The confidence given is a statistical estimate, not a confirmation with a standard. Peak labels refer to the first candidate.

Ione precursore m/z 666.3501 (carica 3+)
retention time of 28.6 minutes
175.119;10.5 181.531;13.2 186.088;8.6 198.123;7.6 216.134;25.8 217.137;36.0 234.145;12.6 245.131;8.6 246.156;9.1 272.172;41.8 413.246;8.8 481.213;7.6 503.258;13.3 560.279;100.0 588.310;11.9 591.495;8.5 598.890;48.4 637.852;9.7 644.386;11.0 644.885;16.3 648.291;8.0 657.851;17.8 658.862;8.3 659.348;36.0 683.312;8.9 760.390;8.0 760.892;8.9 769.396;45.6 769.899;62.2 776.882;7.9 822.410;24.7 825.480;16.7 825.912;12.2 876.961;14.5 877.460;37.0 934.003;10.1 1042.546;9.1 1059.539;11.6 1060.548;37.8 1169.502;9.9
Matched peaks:
m/z 216.134: y2-H2O
m/z 217.137: a2
m/z 234.145: y2
m/z 245.131: b2
m/z 413.246: y7++
m/z 760.390: y14-H2O++
m/z 760.892: y14-H2O++ iso1
m/z 769.396: y14++
m/z 769.899: y14++ iso1
m/z 825.480: y7
m/z 825.912: b15++
m/z 876.961: y16++
Top hit: MISKPADSQDVHELVLSK (prob. 0.90)
Mods: none
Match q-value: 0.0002
Observed mass: 1996.028 Da
Residues whose order the peaks leave open: M1-I2, S3-K4, P5-V11, H12-V15, S17-K18

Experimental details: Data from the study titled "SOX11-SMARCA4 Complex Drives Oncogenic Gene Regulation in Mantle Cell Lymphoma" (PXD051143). The sample material stems from Homo sapiens. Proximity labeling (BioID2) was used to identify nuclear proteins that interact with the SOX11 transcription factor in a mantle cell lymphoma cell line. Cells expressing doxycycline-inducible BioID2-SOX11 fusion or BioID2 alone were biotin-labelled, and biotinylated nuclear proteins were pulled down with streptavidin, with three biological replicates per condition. Sample details: strain: JVM2; material: nuclear protein extract; genotype: BioID2-SOX11 fusion; treatment: doxycycline 0.1 ug/mL and biotin 50 uM; time: 24 h; extract: streptavidin pull-down of biotinylated proteins. Proteins were proteolysed with trypsin. Setup: Orbitrap Fusion Lumos, HCD.